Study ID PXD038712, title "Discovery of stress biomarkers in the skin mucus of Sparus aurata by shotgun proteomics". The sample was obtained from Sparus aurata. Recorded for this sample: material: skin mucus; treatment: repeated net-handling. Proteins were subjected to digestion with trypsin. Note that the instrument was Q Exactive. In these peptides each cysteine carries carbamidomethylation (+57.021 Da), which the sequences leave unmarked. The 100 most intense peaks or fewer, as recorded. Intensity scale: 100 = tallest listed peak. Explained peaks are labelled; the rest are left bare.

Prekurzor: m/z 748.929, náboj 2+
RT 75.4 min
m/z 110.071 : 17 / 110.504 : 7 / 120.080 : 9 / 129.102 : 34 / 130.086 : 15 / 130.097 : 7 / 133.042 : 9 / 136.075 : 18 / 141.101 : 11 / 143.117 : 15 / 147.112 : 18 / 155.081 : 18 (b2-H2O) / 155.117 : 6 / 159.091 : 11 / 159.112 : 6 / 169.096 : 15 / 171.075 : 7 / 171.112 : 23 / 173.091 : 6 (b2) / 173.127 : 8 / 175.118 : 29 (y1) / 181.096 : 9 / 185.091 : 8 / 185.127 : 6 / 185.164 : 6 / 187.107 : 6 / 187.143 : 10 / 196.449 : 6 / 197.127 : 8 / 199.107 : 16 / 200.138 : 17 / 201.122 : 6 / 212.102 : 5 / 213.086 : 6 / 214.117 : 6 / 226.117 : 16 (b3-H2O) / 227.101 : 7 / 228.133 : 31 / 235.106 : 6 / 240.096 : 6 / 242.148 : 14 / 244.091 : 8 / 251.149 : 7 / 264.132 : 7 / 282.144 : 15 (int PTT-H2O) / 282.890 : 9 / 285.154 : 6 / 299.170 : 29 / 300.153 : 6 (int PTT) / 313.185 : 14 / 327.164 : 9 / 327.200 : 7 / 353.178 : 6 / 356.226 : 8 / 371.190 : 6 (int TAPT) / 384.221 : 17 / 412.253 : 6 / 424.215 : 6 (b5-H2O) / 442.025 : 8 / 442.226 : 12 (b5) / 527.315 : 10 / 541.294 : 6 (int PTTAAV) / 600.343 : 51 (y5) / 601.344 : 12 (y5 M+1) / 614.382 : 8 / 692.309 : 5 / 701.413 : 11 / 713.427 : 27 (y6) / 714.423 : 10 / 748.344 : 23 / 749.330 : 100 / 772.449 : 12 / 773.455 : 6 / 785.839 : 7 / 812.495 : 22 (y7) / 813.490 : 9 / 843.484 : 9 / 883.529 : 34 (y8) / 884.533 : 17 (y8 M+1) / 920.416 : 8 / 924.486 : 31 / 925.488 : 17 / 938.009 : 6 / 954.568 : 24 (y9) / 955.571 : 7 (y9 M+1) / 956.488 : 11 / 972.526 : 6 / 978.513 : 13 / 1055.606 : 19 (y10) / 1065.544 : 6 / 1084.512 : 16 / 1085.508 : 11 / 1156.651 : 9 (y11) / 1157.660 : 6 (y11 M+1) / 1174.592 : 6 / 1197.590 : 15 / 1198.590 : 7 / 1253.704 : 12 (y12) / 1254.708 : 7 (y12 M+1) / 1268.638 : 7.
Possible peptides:
1. ATAPTTAAVIPTINR - good, 90%
Modified residues: none
Formula: C65H113N19O21
Share of listed intensity explained: 29%
Backbone bonds with an ion: 10 of 14
From protein: Ubiquitin carboxyl-terminal hydrolase 8 (USP8, A0A671Y1Z4)
Organism: Sparus aurata
Further peaks fit a co-eluting peptide: AVAAAVGVSGTSVSNEAASPVAVTK (3+), giving y1 147.112 | b2 171.112 | b3 242.148 | b4 313.185 | b5 384.221 | y6 614.382 | y7 701.413 | y8 772.449 | y9 843.484 | y10 972.526